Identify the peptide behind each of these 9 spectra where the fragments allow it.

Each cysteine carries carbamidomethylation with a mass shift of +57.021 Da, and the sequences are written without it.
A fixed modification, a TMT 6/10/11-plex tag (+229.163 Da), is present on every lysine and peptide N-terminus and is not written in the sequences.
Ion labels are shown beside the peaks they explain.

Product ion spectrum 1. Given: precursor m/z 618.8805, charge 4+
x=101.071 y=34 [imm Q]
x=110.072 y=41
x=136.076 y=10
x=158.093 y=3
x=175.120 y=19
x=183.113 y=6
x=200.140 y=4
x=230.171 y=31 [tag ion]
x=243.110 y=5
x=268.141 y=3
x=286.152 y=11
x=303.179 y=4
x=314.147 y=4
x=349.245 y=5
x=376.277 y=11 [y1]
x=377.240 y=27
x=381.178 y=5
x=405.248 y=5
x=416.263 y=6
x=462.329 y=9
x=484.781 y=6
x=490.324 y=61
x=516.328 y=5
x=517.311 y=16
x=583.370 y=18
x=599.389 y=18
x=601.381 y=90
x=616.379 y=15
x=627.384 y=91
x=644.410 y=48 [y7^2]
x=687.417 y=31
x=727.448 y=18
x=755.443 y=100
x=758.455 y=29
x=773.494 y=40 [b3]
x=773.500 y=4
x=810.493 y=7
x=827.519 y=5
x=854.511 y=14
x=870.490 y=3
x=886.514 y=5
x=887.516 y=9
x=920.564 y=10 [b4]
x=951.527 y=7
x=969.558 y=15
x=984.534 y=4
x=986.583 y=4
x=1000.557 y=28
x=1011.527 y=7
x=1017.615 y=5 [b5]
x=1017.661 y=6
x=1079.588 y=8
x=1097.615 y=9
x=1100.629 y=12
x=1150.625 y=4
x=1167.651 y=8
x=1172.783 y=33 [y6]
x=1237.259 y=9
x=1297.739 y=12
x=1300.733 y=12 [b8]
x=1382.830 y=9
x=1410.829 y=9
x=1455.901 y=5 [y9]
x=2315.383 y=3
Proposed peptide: AKDFPPADPTIKQK
Certainty: fairly high

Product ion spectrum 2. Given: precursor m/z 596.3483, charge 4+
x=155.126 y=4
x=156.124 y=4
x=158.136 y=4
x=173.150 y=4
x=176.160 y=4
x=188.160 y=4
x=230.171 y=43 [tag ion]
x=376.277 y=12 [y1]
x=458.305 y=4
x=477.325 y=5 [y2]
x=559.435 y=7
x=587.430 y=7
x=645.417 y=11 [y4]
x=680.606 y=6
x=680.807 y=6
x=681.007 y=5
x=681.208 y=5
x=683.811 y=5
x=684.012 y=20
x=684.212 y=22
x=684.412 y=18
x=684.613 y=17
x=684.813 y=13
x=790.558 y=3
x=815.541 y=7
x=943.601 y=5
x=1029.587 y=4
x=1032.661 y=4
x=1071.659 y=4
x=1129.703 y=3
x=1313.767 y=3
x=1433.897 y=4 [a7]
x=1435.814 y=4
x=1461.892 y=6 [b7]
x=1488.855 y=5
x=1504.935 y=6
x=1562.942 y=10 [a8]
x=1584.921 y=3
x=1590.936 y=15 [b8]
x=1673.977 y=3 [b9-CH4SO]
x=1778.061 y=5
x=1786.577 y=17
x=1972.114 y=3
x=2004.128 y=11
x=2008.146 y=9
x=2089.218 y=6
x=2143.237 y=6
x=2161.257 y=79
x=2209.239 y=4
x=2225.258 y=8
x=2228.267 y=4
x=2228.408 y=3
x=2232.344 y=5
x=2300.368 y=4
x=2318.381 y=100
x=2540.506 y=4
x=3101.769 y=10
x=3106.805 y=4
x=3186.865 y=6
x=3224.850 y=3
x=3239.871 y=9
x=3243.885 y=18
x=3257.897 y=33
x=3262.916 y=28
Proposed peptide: TSEAKKEEM(ox)PATK
Certainty: fairly high

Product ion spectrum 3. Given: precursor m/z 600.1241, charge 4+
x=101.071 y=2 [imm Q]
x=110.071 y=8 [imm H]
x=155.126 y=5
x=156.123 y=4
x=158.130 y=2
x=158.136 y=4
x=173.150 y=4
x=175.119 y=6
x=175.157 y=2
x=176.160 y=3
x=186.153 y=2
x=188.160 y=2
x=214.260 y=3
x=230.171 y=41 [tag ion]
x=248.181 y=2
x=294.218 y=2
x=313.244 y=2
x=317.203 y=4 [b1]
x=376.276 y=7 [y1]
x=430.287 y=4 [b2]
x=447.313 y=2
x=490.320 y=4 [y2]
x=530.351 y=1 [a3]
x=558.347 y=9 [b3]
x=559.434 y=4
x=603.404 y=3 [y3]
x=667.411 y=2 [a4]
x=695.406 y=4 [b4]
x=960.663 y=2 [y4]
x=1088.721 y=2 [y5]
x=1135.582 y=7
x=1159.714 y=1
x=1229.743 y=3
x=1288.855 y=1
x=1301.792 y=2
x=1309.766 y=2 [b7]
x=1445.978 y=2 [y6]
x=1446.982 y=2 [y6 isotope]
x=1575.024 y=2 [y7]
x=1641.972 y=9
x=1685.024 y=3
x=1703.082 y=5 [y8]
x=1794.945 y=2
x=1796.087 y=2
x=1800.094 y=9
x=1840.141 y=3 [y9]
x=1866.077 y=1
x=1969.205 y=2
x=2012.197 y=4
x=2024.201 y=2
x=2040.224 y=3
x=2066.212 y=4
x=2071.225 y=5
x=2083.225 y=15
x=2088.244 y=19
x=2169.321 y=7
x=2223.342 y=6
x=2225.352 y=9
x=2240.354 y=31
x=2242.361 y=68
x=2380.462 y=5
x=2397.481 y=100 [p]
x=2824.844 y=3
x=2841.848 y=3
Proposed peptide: SLQHQEKQKLNK
Certainty: fairly high

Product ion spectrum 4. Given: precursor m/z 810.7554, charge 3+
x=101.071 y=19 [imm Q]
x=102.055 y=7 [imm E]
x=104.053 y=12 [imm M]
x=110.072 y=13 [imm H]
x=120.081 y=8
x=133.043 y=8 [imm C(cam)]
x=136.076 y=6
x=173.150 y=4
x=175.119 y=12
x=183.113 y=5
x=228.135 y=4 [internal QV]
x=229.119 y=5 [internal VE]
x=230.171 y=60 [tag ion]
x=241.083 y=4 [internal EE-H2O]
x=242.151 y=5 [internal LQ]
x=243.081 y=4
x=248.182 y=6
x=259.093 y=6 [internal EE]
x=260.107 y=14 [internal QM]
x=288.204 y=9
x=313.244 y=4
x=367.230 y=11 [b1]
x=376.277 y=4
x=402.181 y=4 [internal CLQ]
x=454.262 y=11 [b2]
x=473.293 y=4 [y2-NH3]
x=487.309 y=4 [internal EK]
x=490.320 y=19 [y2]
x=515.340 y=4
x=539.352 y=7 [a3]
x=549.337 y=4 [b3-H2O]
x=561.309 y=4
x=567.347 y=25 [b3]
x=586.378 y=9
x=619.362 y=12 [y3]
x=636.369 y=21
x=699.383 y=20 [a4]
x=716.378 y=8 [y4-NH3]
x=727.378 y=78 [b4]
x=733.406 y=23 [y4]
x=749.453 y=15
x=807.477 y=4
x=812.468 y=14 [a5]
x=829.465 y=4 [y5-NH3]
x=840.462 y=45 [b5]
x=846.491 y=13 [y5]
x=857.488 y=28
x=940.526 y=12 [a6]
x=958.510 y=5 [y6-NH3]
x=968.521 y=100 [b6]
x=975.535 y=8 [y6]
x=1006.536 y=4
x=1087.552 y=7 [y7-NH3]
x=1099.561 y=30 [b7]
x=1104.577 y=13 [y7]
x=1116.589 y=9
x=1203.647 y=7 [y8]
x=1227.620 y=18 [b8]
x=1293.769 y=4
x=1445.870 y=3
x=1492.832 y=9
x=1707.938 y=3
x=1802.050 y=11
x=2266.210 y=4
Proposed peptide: HSLCLQMQVEELNEKN
Certainty: high

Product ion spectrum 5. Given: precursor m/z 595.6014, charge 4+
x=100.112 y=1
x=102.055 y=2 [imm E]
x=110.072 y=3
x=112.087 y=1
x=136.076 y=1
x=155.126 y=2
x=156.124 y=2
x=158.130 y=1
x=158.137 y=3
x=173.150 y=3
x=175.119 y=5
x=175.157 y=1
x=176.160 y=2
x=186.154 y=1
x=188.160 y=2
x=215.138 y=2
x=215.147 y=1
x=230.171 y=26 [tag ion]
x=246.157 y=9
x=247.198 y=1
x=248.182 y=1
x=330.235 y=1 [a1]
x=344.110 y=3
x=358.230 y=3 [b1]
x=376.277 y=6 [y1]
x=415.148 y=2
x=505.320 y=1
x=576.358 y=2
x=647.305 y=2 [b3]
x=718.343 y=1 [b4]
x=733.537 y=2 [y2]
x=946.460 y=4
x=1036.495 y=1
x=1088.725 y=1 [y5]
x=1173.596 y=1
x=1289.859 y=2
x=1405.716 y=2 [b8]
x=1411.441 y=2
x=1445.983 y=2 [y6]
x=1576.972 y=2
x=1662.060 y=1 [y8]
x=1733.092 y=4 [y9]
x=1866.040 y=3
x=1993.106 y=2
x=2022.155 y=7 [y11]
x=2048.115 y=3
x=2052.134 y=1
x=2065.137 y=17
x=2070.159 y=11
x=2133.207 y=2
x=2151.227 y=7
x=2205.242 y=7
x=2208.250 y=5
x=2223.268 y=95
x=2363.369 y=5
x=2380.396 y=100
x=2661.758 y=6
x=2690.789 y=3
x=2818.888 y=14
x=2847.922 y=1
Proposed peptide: QCEASEKNIQKK
Certainty: fairly high

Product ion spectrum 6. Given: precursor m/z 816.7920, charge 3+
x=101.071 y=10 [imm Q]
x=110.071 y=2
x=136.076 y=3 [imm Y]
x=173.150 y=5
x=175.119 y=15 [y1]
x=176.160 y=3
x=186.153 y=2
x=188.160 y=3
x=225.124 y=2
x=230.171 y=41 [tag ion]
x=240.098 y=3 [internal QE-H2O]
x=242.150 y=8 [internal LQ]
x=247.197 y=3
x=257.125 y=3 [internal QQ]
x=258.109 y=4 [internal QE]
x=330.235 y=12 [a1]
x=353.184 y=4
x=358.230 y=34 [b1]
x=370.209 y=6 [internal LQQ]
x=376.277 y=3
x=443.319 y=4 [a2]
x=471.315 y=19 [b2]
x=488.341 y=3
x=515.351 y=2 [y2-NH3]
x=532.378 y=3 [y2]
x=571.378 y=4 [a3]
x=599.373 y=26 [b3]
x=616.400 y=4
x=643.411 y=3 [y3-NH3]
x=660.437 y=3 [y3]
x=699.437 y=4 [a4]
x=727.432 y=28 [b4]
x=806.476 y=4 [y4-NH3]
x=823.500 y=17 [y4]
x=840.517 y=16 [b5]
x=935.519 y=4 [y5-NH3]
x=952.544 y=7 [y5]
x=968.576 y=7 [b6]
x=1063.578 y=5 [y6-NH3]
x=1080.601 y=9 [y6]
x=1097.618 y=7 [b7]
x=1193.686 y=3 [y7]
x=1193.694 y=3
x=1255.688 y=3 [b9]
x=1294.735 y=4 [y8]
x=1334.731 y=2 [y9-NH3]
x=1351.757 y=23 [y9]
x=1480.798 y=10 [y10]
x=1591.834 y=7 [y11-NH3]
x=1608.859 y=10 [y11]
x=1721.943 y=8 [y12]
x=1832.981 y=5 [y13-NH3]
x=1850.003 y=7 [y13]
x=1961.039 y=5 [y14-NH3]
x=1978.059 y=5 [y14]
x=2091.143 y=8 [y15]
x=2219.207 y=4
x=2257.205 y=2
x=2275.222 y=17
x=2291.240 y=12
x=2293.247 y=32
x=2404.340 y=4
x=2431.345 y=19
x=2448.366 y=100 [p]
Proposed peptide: QLQQLQEGTLQEYQKR
Certainty: high

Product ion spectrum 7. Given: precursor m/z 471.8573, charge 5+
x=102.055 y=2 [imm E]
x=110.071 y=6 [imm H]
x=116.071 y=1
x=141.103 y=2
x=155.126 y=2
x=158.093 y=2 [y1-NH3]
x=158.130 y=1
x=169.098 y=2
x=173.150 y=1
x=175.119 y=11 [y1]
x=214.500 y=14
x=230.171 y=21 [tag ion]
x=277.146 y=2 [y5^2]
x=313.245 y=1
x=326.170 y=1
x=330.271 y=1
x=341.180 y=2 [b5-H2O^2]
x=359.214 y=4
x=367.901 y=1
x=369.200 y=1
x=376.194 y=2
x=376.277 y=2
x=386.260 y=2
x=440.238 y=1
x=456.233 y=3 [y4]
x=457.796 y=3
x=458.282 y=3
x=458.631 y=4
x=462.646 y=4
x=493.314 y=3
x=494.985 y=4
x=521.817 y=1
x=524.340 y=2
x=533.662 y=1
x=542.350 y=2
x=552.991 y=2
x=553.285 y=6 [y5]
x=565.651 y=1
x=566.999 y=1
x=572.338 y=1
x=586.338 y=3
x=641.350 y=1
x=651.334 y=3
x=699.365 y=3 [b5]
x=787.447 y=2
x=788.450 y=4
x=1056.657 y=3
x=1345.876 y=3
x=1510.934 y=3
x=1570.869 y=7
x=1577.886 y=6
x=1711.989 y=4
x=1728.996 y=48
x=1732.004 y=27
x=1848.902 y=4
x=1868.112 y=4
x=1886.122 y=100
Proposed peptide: HASSSPESPKPAPAPGSHR
Certainty: low

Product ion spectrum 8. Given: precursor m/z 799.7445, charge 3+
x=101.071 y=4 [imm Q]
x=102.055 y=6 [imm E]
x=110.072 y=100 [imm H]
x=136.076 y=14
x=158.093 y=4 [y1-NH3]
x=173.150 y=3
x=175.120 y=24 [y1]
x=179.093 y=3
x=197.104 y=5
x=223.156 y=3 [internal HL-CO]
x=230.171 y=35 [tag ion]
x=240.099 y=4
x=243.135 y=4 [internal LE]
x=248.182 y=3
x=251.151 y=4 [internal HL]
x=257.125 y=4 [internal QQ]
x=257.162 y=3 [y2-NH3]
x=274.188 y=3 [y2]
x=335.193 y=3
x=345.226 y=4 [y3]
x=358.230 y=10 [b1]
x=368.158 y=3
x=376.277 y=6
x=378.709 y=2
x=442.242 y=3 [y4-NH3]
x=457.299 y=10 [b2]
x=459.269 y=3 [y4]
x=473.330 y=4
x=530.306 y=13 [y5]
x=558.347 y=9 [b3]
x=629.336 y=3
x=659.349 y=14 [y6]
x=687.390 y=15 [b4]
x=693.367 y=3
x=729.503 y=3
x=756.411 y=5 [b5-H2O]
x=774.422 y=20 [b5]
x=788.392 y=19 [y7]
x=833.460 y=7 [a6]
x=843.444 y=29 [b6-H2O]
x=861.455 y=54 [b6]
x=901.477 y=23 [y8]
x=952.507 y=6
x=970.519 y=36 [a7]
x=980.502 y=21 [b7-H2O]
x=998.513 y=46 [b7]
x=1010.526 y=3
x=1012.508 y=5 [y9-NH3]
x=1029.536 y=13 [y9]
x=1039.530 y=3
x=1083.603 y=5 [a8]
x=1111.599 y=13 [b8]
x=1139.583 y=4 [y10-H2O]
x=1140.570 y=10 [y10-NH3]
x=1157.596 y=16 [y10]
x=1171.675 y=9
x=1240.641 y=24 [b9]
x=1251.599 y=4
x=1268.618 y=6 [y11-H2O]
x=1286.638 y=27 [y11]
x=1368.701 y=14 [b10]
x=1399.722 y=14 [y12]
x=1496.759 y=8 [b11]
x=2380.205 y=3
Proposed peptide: QVTESSHLEQQLEEANAVR
Certainty: high

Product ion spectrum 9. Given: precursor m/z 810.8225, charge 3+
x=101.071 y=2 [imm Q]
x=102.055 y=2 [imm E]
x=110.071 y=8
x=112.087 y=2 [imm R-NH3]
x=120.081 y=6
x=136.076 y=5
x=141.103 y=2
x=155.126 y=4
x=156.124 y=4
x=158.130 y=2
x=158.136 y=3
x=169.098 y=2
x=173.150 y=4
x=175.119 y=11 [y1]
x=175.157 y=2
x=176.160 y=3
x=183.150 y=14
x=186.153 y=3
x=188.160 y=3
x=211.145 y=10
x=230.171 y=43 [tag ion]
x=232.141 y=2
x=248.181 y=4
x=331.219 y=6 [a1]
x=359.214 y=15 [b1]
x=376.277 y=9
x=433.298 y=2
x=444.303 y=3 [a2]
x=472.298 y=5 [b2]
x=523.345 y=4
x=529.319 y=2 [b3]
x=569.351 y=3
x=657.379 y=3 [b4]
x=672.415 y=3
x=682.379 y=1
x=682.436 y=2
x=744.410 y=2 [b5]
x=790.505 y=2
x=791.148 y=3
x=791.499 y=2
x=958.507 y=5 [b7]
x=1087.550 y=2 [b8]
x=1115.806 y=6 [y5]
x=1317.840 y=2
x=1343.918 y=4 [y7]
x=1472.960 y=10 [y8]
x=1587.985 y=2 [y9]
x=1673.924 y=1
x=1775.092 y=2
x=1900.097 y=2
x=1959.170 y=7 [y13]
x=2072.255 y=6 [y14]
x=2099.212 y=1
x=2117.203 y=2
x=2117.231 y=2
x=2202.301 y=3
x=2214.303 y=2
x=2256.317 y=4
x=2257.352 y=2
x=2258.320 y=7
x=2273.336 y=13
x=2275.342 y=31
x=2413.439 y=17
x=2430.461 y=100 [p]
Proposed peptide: EIGQSVDEVEKLIKR
Certainty: high

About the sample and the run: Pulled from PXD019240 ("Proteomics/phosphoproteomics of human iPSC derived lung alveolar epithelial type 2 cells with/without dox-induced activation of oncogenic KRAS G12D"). Sample from Homo sapiens. Protease for the digest: trypsin. Instrument for these spectra: Q Exactive HF-X. Charge deconvolution was applied to those fragments whose charge was readable.